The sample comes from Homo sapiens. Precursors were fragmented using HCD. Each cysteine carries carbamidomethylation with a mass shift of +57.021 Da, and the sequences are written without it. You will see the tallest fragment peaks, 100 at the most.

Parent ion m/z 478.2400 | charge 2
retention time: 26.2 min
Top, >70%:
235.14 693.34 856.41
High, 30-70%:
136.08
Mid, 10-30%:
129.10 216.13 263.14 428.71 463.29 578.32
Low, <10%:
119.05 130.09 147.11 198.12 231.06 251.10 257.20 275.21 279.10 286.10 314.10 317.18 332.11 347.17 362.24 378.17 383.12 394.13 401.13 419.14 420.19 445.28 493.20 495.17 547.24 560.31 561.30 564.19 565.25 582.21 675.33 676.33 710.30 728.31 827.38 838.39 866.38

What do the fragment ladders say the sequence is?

For the precursor at m/z 478.2400 in charge state 2+, the neutral mass is 954.465 Da.

Start at 19.018 (water plus a proton) and follow the y series from the C-terminus:
y1 147.11: +128.09 = K
y2 275.21: +128.10 = K
y3 362.24: +87.03 = S
y4 463.29: +101.05 = T
y5 578.32: +115.03 = D
y6 693.34: +115.02 = D
y7 856.41: +163.07 = Y
What remains between the final y ion and the whole peptide (MH+)? 99.06 = V

b series, read from the N-terminus, beginning at a proton (1.007):
b2 263.14: +262.13 = a gap that could be V + Y
b3 378.17: +115.03 = D
b4 493.20: +115.03 = D

The peptide comes out as VYDDTSKK, calculated mass 954.466 Da.

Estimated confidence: high, 99%
Peaks accounted for: {"y1-H2O": 129.10, "y1-NH3": 130.09, "imm. Y": 136.08, "y1": 147.11, "internal SK-H2O": 198.12, "internal SK": 216.13, "internal DD": 231.06, "a2": 235.14, "internal YD-CO": 251.10, "y2-H2O": 257.20, "b2": 263.14, "y2": 275.21, "internal YD": 279.10, "internal DDT-H2O": 314.10, "internal TSK": 317.18, "internal DDT": 332.11, "y6++": 347.17, "y3": 362.24, "b3": 378.17, "internal YDD": 394.13, "internal DDTS": 419.14, "y7-NH3++": 420.19, "y7++": 428.71, "y4-H2O": 445.28, "y4": 463.29, "b4": 493.20, "internal YDDT": 495.17, "y5-H2O": 560.31, "y5": 578.32, "y6-H2O": 675.33, "y6": 693.34, "y7-H2O": 838.39, "y7": 856.41}